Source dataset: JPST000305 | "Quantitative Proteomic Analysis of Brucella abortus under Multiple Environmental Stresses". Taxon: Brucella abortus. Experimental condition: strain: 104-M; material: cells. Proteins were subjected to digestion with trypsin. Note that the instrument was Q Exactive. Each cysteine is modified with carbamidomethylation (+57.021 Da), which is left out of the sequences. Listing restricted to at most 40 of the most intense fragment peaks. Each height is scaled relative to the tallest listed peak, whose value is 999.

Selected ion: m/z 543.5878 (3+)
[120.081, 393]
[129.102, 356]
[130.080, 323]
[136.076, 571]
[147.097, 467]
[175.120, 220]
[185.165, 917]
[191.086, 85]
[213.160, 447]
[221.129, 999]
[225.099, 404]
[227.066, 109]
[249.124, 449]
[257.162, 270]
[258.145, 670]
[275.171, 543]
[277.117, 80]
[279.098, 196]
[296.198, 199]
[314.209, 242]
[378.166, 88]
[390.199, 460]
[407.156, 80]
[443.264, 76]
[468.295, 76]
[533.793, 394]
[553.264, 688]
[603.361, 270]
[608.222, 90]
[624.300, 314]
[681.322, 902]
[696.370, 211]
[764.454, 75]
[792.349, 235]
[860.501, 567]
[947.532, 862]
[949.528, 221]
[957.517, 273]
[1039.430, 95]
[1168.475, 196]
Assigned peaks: 275.171 [y_2], 390.199 [y_3], 553.264 [y_4], 624.300 [y_5], 681.322 [y_6], 1039.430 [y_9], 1168.475 [y_10], 213.160 [b_2], 314.209 [b_3], 129.102 [y_1-H2O], 257.162 [y_2-H2O], 258.145 [y_2-NH3], 792.349 [y_7-NH3], 296.198 [b_3-H2O], 443.264 [b_4-H2O], 185.165 [a_2], 221.129 [int. TF-CO], 249.124 [int. TF], 277.117 [int. FE], 279.098 [int. YD], 378.166 [int. TFE], 407.156 [int. YDQ], 120.081 [immonium F], 136.076 [immonium Y]
Candidate sequences:
#1 LVTFEDDQGAYDQK - almost certain, 99%
PTMs: none; Formula: C71H105N17O27; Monoisotopic mass: 1627.7366 Da; Mass error: +3.1 ppm; Matched intensity: 67%; Backbone bonds with an ion: 9 of 13; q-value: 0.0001; Precursor neutral mass: 1627.742 Da